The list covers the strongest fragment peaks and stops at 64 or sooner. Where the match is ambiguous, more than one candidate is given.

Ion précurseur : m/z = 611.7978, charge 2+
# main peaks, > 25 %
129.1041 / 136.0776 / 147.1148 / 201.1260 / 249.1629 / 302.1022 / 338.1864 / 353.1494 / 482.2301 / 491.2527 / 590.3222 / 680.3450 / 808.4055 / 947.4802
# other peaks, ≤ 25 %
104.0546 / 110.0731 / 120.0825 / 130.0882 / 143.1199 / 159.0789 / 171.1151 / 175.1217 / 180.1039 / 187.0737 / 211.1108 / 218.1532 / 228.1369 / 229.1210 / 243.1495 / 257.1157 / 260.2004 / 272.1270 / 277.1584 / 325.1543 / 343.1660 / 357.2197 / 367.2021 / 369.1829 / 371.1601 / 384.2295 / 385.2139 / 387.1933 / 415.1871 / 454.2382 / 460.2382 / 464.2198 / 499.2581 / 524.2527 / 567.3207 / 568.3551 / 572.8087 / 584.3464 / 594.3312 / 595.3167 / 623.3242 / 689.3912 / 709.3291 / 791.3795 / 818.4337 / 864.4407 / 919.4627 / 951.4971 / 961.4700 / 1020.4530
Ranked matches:
1) ADDIQGVADYR: 0.99
Mods: none
Elemental formula: C51H79N15O20
Explained intensity: 37%
Cleavages seen: 8 of 10
Precursor neutral mass: 1221.581 Da
Order taken from the database: A1-D2, A8-D9
Fragment ions:
imm. Y 136.0776
a(2) 159.0789
y(1) 175.1217
b(2) 187.0737
GVA internal 228.1369
b(3) 302.1022
y(2) 338.1864
GVAD internal 343.1660
a(4) 387.1933
b(4) 415.1871
y(4) 524.2527
y(5) 623.3242
y(6) 680.3450
y(7)-NH3 791.3795
y(7) 808.4055
Likely co-fragmented peptide: YIEEVVGSEAK (2+, m/z 612.32): y(1) 147.1148, y(2) 218.1532, b(2) 277.1584, y(5) 491.2527, y(6) 590.3222, y(7) 689.3912, y(8) 818.4337, y(9) 947.4802

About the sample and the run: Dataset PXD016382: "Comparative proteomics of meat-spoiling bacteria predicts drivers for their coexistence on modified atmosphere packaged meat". Conditions of this sample: material: bacterial cells; medium: meat simulation medium; time: exponential growth phase. Protease for the digest: trypsin. Note that the data were acquired on Q Exactive HF-X with HCD fragmentation.